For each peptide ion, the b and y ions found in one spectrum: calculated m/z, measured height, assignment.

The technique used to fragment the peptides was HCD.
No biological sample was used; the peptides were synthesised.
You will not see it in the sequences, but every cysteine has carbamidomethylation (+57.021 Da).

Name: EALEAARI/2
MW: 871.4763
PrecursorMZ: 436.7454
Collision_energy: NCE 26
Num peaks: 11
132.102 138 y(1)
201.087 269 b(2)
288.203 85 y(2)
314.171 81 b(3)
336.706 164 y(6)^2
359.240 266 y(3)
430.277 999 y(4)
443.214 11 b(4)
559.320 960 y(5)
672.404 434 y(6)
743.441 61 y(7)

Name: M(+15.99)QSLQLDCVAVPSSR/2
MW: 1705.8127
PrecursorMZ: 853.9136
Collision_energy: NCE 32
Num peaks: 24
175.119 58 y(1)
262.151 17 y(2)
276.101 227 b(2)
349.183 23 y(3)
363.133 112 b(3)
446.236 999 y(4)
476.217 40 b(4)
545.304 128 y(5)
604.276 46 b(5)
616.341 156 y(6)
715.410 42 y(7)
717.360 33 b(6)
832.387 21 b(7)
875.440 160 y(8)
990.467 216 y(9)
992.418 8 b(8)
1091.486 9 b(9)
1103.551 240 y(10)
1162.523 20 b(10)
1231.610 201 y(11)
1261.592 6 b(11)
1344.694 92 y(12)
1431.726 150 y(13)
1559.785 10 y(14)

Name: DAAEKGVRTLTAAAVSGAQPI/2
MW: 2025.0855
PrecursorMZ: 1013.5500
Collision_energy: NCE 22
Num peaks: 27
229.155 184 y(2)
357.213 46 y(3)
387.151 23 b(4)
572.304 72 y(6)
671.372 24 y(7)
678.367 20 b(14)^2
727.902 55 b(15)^2
727.920 55 y(15)^2
742.409 22 y(8)
771.418 47 b(16)^2
799.928 16 b(17)^2
813.446 25 y(9)
827.437 17 b(8)
835.447 122 b(18)^2
899.476 999 b(19)^2
948.003 46 b(20)^2
956.037 40 y(20)^2
1041.569 21 b(10)
1142.616 13 b(11)
1213.654 30 b(12)
1284.691 36 b(13)
1355.764 29 y(14)
1454.796 74 b(15)
1454.833 74 y(15)
1541.828 23 b(16)
1669.887 29 b(18)
1797.945 54 b(19)

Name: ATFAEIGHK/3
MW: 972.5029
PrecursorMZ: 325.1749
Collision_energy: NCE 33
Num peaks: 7
147.113 999 y(1)
173.092 353 b(2)
284.172 396 y(2)
341.193 576 y(3)
454.277 370 y(4)
583.320 261 y(5)
654.357 585 y(6)

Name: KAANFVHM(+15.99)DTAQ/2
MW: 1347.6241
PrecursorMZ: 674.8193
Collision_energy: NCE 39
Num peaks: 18
147.076 999 y(1)
200.139 90 b(2)
218.114 511 y(2)
271.176 62 b(3)
319.161 16 y(3)
384.711 141 b(7)^2
385.219 57 b(4)
409.179 12 y(7)^2
458.229 56 b(8)^2
515.742 154 b(9)^2
532.288 49 b(5)
566.266 36 b(10)^2
581.224 14 y(5)
601.785 16 b(11)^2
631.356 138 b(6)
718.282 69 y(6)
768.415 114 b(7)
1131.525 18 b(10)

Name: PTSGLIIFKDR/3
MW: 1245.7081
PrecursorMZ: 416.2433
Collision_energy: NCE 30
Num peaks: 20
175.119 263 y(1)
199.108 120 b(2)
283.158 163 y(4)^2
286.140 18 b(3)
290.146 108 y(2)
339.700 109 y(5)^2
343.161 85 b(4)
396.242 115 y(6)^2
418.241 345 y(3)
452.784 37 y(7)^2
456.245 375 b(5)
481.295 108 y(8)^2
524.811 513 y(9)^2
565.309 999 y(4)
575.335 542 y(10)^2
678.393 659 y(5)
682.413 32 b(7)
791.477 248 y(6)
904.561 15 y(7)
961.583 88 y(8)

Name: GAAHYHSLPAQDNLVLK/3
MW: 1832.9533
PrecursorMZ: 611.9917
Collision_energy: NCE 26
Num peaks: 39
129.066 9 b(2)
147.113 40 y(1)
200.103 4 b(3)
260.197 49 y(2)
319.146 38 b(6)^2
337.162 13 b(4)
359.265 14 y(3)
362.662 198 b(7)^2
415.243 13 y(7)^2
419.204 260 b(8)^2
450.761 2 y(8)^2
467.730 60 b(9)^2
472.349 6 y(4)
499.287 999 y(9)^2
500.225 24 b(5)
503.249 63 b(10)^2
555.830 34 y(10)^2
567.278 25 b(11)^2
586.392 30 y(5)
624.791 19 b(12)^2
637.284 49 b(6)
667.875 5 y(12)^2
681.813 44 b(13)^2
701.419 68 y(6)
724.316 99 b(7)
738.355 80 b(14)^2
749.407 13 y(13)^2
787.889 29 b(15)^2
817.936 20 y(14)^2
829.478 112 y(7)
837.400 270 b(8)
844.431 12 b(16)^2
853.455 23 y(15)^2
900.515 100 y(8)
997.568 380 y(9)
1005.490 12 b(10)
1110.652 8 y(10)
1197.684 5 y(11)
1334.743 2 y(12)

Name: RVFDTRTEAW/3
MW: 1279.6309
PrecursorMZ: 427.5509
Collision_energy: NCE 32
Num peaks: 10
205.097 258 y(1)
256.177 42 b(2)
276.134 27 y(2)
388.214 106 b(6)^2
403.245 36 b(3)
438.738 109 b(7)^2
503.259 999 b(8)^2
518.272 690 b(4)
538.778 196 b(9)^2
619.320 28 b(5)

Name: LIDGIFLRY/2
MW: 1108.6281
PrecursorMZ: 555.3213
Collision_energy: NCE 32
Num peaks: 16
182.081 5 y(1)
227.175 125 b(2)
299.671 1 y(4)^2
338.182 29 y(2)
342.202 34 b(3)
399.224 47 b(4)
451.266 41 y(3)
498.779 1 y(8)^2
512.308 4 b(5)
598.335 229 y(4)
659.376 2 b(6)
711.419 42 y(5)
768.440 337 y(6)
883.467 999 y(7)
928.561 3 b(8)
996.551 90 y(8)

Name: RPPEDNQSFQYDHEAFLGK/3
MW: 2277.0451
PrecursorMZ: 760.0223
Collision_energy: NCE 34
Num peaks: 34
147.113 435 y(1)
204.134 999 y(2)
254.161 201 b(2)
317.218 321 y(3)
355.167 145 b(6)^2
401.216 179 y(7)^2
419.196 179 b(7)^2
458.730 66 y(8)^2
462.712 234 b(8)^2
464.287 188 y(4)
480.257 216 b(4)
535.324 269 y(5)
536.246 86 b(9)^2
540.261 62 y(9)^2
595.283 728 b(5)
664.366 171 y(6)
709.326 414 b(6)
801.425 277 y(7)
807.850 386 b(13)^2
837.385 365 b(7)
872.372 718 b(14)^2
899.905 95 y(15)^2
907.890 853 b(15)^2
916.452 225 y(8)
924.417 522 b(8)
981.424 286 b(16)^2
1066.477 39 b(18)^2
1071.485 340 b(9)
1079.516 306 y(9)
1199.544 239 b(10)
1207.574 90 y(10)
1354.643 75 y(11)
1362.607 50 b(11)
1477.634 303 b(12)